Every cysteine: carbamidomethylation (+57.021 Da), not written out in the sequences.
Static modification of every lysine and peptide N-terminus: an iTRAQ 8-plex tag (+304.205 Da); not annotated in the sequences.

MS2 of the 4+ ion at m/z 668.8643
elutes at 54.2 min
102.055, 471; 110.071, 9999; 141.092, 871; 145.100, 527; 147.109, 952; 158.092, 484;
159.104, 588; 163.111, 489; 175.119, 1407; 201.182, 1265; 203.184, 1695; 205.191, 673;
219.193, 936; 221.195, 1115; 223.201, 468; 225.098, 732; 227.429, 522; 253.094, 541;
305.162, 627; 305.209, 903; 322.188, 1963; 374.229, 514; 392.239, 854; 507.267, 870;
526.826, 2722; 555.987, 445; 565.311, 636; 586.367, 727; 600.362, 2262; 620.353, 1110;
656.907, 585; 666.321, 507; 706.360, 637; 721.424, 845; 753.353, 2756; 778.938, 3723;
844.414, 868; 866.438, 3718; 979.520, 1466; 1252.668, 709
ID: SLDKFIEDHLLSNTEFR - confident
Modified residues: only the fixed ones; Formula: C106[13C]14H190N30[15N]2O36; Calculated monoisotopic mass: 2671.4431 Da; Precursor mass error: -5.6 ppm; Explained intensity: 72%; Bond coverage: 13 of 16; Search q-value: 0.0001; Protein's organism: Capra hircus; Order taken from the database: L2-D3, N13-E15
Peaks accounted for:
102.055, 471 [immonium E]; 110.071, 9999 [immonium H]; 141.092, 871 [?]; 145.100, 527 [?]; 147.109, 952 [?]; 158.092, 484 [y1-NH3];
159.104, 588 [?]; 163.111, 489 [?]; 175.119, 1407 [y1]; 201.182, 1265 [?]; 203.184, 1695 [?]; 205.191, 673 [?];
219.193, 936 [?]; 221.195, 1115 [?]; 223.201, 468 [?]; 225.098, 732 [int DH-CO]; 227.429, 522 [?]; 253.094, 541 [int DH];
305.162, 627 [y2-NH3]; 305.209, 903 [cleaved tag]; 322.188, 1963 [y2]; 374.229, 514 [?]; 392.239, 854 [b1]; 507.267, 870 [?];
526.826, 2722 [b4++]; 555.987, 445 [?]; 565.311, 636 [b9+++]; 586.367, 727 [?]; 600.362, 2262 [b5++]; 620.353, 1110 [b3];
656.907, 585 [b6++]; 666.321, 507 [y5]; 706.360, 637 [?]; 721.424, 845 [b7++]; 753.353, 2756 [y6]; 778.938, 3723 [b8++];
844.414, 868 [?]; 866.438, 3718 [y7]; 979.520, 1466 [y8]; 1252.668, 709 [?]

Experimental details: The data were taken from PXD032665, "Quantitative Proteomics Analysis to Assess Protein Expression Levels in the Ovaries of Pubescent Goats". The sample is from Capra hircus. Experimental condition: strain: Anhui white goat; material: ovary; itraq mix: prepubertal and pubertal ovaries. The proteins were cleaved with trypsin. The instrument was Q Exactive HF.